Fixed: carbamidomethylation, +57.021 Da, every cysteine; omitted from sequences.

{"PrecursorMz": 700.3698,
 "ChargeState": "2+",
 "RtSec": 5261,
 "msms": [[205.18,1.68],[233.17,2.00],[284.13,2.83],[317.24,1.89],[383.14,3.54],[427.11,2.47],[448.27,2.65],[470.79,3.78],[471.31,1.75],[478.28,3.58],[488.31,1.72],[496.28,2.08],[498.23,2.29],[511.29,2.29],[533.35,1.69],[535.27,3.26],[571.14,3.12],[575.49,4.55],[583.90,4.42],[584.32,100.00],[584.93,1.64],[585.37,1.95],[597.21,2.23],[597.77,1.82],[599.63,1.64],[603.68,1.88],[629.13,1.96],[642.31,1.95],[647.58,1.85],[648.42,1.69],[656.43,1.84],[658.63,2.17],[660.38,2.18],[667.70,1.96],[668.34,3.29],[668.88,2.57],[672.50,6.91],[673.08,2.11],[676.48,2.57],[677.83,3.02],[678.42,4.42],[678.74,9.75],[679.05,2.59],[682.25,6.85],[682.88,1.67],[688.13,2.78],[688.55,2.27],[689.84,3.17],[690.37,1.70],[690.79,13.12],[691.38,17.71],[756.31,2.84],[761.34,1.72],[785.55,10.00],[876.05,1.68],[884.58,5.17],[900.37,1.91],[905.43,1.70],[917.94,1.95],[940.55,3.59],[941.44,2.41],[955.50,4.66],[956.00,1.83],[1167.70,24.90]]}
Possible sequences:
#1 TMPDAVIHFAGLK 0.99
Modified residues: none | Formula: C64H102N16O17S | Precursor mass error: -5.6 ppm | Bond coverage: 6 of 12 | Taxon: Prymnesium parvum | Precursor neutral mass: 1398.725 Da | Order taken from the database: T1-M2, P3-D4, F9-K13
What each peak is:
ion	m/z
y(5)	535.27
y(6)	672.50
y(7)	785.55
y(8)	884.58
y(9)	955.50
y(11)	1167.70
y(11)++	584.32
b(2)	233.17
b(4)-H2O	427.11
b(5)-H2O	498.23
b(6)-H2O	597.21
precursor-H2O++	691.38

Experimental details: The analysed material came from Prymnesium parvum. Experimental condition: strain: 12B1; material: lyophilized cell pellet; extract: tryptic peptides (urea/SDS lysate). Protease used: trypsin. Recorded with CID fragmentation (instrument: Orbitrap Fusion). Fragment tolerance: 0.5 m/z.